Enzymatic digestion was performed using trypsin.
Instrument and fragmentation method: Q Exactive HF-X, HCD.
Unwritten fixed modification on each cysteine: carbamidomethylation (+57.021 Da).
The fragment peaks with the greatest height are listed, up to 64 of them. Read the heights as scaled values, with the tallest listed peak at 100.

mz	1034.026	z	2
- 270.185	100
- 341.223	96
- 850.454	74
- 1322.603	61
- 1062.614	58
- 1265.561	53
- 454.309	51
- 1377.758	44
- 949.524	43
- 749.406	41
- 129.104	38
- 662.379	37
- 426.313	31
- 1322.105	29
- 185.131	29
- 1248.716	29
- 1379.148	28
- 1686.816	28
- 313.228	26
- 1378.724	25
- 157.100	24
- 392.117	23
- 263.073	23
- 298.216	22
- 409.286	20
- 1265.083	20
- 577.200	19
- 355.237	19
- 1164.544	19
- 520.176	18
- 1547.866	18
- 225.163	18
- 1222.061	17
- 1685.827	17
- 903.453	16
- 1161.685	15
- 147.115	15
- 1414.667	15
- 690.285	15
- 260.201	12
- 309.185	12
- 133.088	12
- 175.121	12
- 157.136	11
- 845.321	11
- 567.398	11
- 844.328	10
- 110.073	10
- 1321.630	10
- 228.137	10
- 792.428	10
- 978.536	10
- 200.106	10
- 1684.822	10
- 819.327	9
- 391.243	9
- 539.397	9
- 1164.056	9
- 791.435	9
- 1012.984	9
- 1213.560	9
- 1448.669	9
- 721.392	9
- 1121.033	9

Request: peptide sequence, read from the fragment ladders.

The neutral mass is 2066.037 Da for the 2+ precursor at m/z 1034.026.

Beginning at water plus a proton (19.018), read the y ions from the C-terminus:
y1 175.121: +156.103 = R
y 749.406: +574.285 = a gap, left open
y 850.454: +101.048 = T
y 949.524: +99.070 = V
y 1062.614: +113.090 = L/I
y 1161.685: +99.071 = V
y 1248.716: +87.031 = S
y 1377.758: +129.042 = E
y 1547.866: +170.108 = a mass that would fit A + V, or G + L/I
Whole peptide (MH+) minus the last y ion: 519.18 = a gap, left open

Reading the b ions from the N-terminus, with a proton (1.007) as the start:
b2 263.073: +262.066 = a mass that would fit D + M(+15.99), or M + M
b3 392.117: +129.044 = E
b4 520.176: +128.059 = Q
b5 577.200: +57.024 = G
b6 690.285: +113.085 = L/I
b7 819.327: +129.042 = E

What the steps support is {262.066}EQGLESVLVT{574.285}R; they leave the rest open. Leu and Ile weigh the same, so both are written L.

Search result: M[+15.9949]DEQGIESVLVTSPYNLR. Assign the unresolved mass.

M[+15.9949]D accounts for the 262.066 gap (calc. 262.062).
SPYNL accounts for the 574.285 gap (calc. 574.275).
Peptide mass: 2065.999 Da (calculated).

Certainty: firm, 99%
Peak assignments:
175.121	y1+
263.073	b2+
392.117	b3+
520.176	b4+
577.200	b5+
690.285	b6+
749.406	y6+
819.327	b7+
850.454	y7+
949.524	y8+
1062.614	y9+
1161.685	y10+
1248.716	y11+
1377.758	y12+
1547.866	y14+